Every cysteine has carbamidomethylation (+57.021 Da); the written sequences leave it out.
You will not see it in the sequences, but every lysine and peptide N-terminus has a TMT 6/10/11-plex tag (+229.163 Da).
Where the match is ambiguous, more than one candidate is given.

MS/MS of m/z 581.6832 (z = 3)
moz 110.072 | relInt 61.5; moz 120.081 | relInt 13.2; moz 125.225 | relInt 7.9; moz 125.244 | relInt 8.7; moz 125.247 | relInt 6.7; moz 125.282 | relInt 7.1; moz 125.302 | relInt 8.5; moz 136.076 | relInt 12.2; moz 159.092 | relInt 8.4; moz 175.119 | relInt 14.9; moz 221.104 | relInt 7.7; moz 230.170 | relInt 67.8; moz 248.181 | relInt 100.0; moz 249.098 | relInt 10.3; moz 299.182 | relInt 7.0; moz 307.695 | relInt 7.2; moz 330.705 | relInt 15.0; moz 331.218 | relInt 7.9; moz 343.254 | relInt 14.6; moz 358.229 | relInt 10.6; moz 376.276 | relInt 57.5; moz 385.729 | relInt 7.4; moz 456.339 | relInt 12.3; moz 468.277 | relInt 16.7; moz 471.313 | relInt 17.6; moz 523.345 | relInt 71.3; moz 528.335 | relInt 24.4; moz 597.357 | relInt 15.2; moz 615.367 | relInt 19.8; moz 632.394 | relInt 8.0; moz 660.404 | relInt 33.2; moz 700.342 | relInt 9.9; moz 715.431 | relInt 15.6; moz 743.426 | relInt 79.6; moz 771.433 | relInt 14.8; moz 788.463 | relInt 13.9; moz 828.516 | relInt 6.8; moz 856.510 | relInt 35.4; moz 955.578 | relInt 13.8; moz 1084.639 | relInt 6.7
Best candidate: GALGSQLVQHFK [99%]
Modifications: only the fixed ones
Chemical formula: C74[13C]8H133N19[15N]2O20
Error: +1.9 ppm
Explained intensity: 67%
Bond coverage: 10 of 11
Species: Gadus morhua
Measured neutral mass: 1742.028 Da
Fragment annotation: 110.07: imm(H), 120.08: imm(F), 230.17: cleaved tag, 330.71: y3++, 358.23: b2+, 376.28: y1+, 471.31: b3+, 523.35: y2+, 528.34: b4+, 597.36: b5-H2O+, 615.37: b5+, 660.40: y3+, 715.43: a6+, 743.43: b6+, 771.43: y4-NH3+, 788.46: y4+, 828.52: a7+, 856.51: b7+, 955.58: b8+

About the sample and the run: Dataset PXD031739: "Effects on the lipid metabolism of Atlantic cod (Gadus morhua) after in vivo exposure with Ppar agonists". In terms of species, the sample is from Gadus morhua. Experimental condition: material: liver. Proteolysis: trypsin. The instrument was Q Exactive, and the fragmentation method was HCD.